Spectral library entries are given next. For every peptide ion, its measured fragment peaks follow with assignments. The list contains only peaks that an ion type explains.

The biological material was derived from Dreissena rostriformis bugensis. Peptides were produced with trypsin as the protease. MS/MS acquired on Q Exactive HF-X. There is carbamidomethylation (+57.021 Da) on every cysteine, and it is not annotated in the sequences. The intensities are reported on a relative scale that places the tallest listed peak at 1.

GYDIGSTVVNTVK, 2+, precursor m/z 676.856
<pre>
(129.102, 0.76) y1-H2O+
(130.087, 0.24) y1-NH3+
(136.076, 0.66) immonium Y
(147.113, 0.47) y1+
(193.097, 0.83) a2+
(221.092, 0.54) b2+
(336.119, 1.00) b3+
(347.229, 0.18) y3+
(444.247, 0.13) y4-NH3+
(461.270, 0.28) y4+
(560.344, 0.20) y5+
(760.451, 0.13) y7+
(847.497, 0.15) y8+
(886.496, 0.10) y9-H2O+
(904.511, 0.77) y9+
(1017.579, 0.10) y10+
(1132.615, 0.09) y11+
</pre>
Reliability: 99%

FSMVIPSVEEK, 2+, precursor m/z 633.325
<pre>
(104.053, 0.36) immonium M
(120.081, 0.46) immonium F
(129.102, 0.14) y1-H2O+
(130.086, 0.04) y1-NH3+
(147.113, 0.08) y1+
(167.081, 0.03) int. PS-H2O
(183.149, 0.04) int. IP-CO
(185.092, 0.05) int. PS
(185.165, 0.20) int. VI-CO
(191.085, 0.05) int. SM-CO
(203.121, 0.15) int. MV-CO
(207.113, 0.20) a2+
(211.144, 0.03) int. IP
(213.160, 0.10) int. VI
(217.099, 0.07) b2-H2O+
(219.080, 0.12) int. SM
(231.117, 0.13) int. MV
(235.108, 0.19) b2+
(258.144, 0.05) y2-H2O+
(266.150, 0.08) int. PSV-H2O
(276.156, 0.05) y2+
(284.161, 0.07) int. PSV
(318.149, 0.10) int. SMV
(344.680, 0.03) y6++
(348.138, 0.28) b3-H2O+
(366.147, 0.14) b3+
(387.187, 0.11) y3-H2O+
(405.198, 0.08) y3+
(413.203, 0.18) int. PSVE
(437.222, 0.10) a4+
(465.215, 0.07) b4+
(504.266, 0.07) y4+
(542.246, 0.11) int. PSVEE
(591.298, 0.07) y5+
(670.339, 0.08) y6-H2O+
(688.351, 1.00) y6+
(801.435, 0.29) y7+
(900.500, 0.12) y8+
(1031.547, 0.06) y9+
(1118.571, 0.04) y10+
</pre>
Reliability: 99%

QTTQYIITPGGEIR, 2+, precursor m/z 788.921
<pre>
(101.071, 0.23) a1+
(136.076, 0.35) immonium Y
(175.119, 0.47) y1+
(212.103, 0.29) b2-H2O+
(213.088, 0.14) b2-NH3+
(230.114, 0.46) b2+
(288.204, 0.36) y2+
(313.150, 0.23) b3-H2O+
(331.162, 0.18) b3+
(393.176, 0.11) int. TQY
(441.209, 0.15) b4-H2O+
(442.193, 0.35) b4-NH3+
(604.273, 0.14) b5-H2O+
(605.259, 0.37) b5-NH3+
(611.311, 0.15) y6-NH3+
(628.341, 0.95) y6+
(718.346, 0.09) b6-NH3+
(729.390, 0.87) y7+
(842.475, 1.00) y8+
(955.559, 0.86) y9+
(1118.625, 0.70) y10+
(1143.576, 0.09) b11-NH3+
(1246.675, 0.18) y11+
</pre>
Reliability: 99%

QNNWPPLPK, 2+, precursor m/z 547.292
<pre>
(101.071, 0.22) a1+
(129.102, 0.80) y1-H2O+
(130.086, 0.19) y1-NH3+
(147.113, 0.39) y1+
(159.092, 0.46) immonium W
(226.083, 0.11) b2-NH3+
(226.155, 0.18) y2-H2O+
(243.110, 0.14) b2+
(244.166, 1.00) y2+
(308.197, 0.29) int. PPL
(340.126, 0.13) b3-NH3+
(454.303, 0.10) y4+
(525.218, 0.14) b4-H2O+
(551.356, 0.94) y5+
</pre>
Reliability: 99%